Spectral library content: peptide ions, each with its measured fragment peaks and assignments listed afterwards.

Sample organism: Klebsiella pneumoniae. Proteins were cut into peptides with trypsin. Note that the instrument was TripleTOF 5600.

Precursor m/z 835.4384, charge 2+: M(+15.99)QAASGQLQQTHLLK
126.0553 9
128.0714 6
129.1026 10 y1-H2O
130.0866 8 y1-NH3
136.0617 100
136.0710 7
136.0769 5
138.0551 55
138.0643 5
144.0655 5
147.1129 22 y1
165.0693 42
173.0924 43
186.0761 9
195.0760 5
204.0874 10
209.1027 5
212.1030 23 b2-CH4SO
226.1182 7
238.0815 7
239.1031 6
253.0927 10
259.0742 28 b2-NH3
262.1399 13
276.1005 43 b2
283.1403 23 b3-CH4SO
302.1356 13
312.0461 19
324.1303 8
330.0602 49
337.1491 7
347.1367 54 b3
354.1786 9 b4-CH4SO
391.1830 8
410.0273 9
428.0374 13
508.0018 8
510.3437 12 y4
534.2426 10
611.3861 10 y5
747.3547 8
876.4305 9
980.5900 11 y8
1252.7045 28 y11
Estimated confidence: 99%